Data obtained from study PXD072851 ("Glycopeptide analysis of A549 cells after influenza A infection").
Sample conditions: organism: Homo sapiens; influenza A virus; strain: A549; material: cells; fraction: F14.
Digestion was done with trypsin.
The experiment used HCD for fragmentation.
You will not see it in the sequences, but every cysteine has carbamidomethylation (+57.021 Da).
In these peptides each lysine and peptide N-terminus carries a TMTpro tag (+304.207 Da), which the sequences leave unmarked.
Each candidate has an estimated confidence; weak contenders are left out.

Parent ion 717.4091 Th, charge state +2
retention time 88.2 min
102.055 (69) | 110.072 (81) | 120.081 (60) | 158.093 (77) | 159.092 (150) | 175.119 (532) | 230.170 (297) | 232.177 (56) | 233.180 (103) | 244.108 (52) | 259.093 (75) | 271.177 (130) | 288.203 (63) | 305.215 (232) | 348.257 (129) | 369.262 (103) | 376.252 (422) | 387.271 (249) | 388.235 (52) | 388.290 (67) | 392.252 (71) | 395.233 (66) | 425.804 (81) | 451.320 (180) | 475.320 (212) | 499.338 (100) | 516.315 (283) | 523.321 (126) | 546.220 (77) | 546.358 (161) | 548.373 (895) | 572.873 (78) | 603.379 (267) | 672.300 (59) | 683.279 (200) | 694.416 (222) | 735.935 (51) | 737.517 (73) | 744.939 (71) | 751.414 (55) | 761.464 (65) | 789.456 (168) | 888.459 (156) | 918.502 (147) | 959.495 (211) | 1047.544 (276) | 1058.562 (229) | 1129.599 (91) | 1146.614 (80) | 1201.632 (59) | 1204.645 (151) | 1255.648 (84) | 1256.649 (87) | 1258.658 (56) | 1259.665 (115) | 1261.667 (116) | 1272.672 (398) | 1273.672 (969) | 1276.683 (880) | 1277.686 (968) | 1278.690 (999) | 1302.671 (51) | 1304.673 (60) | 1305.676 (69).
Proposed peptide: AVAGWEEVLR (99%)
Molecular formula: C59[13C]7H105N15[15N]2O18
Calculated monoisotopic mass: 1432.7999 Da
Mass error: +2.6 ppm
Backbone bonds with an ion: 9 of 9
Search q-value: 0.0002
Organism: Homo sapiens
Neutral mass: 1432.804 Da
Residues the ladder does not order: none
Explained peaks:
* 175.119 = y1
* 288.203 = y2
* 387.271 = y3
* 516.315 = y4
* 888.459 = y7
* 959.495 = y8
* 1058.562 = y9
* 376.252 = b1
* 475.320 = b2
* 546.358 = b3
* 603.379 = b4
* 789.456 = b5
* 918.502 = b6
* 1047.544 = b7
* 1146.614 = b8
* 158.093 = y1-NH3
* 271.177 = y2-NH3
* 369.262 = y3-H2O
* 348.257 = a1
* 761.464 = a5
* 102.055 = immonium E
* 159.092 = immonium W
* 305.215 = intact tag